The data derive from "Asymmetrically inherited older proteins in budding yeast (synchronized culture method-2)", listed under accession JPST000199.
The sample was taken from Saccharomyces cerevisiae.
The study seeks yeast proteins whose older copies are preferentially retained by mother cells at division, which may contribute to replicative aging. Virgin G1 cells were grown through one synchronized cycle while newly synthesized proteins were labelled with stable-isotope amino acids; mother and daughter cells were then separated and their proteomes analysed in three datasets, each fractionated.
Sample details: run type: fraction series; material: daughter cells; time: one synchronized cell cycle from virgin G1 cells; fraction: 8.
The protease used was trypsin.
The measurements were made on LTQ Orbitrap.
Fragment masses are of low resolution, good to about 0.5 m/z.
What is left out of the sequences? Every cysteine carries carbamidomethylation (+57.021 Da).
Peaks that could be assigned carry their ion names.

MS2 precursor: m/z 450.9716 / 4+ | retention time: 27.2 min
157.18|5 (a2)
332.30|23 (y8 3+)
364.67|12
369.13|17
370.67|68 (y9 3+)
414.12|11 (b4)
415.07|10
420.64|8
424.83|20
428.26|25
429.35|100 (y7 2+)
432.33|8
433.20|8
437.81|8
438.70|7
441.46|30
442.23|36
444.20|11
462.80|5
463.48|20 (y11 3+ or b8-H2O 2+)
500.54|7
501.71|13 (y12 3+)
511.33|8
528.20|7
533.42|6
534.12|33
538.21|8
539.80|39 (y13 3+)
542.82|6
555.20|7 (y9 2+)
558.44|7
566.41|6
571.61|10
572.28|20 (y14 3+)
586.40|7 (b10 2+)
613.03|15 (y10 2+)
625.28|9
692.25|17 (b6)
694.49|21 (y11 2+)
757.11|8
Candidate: SPNDYDDHQVLHQVK(+6.02)
How sure: confident
Formula: C71[13C]6H115N23O27 | Monoisotopic mass: 1799.8534 Da | Share of listed intensity explained: 53% | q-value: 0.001 | Protein: Myosin-3 (MYO3, P36006) | Protein's organism: Saccharomyces cerevisiae | Stretches of unproven order: Q9-V10, L11-K15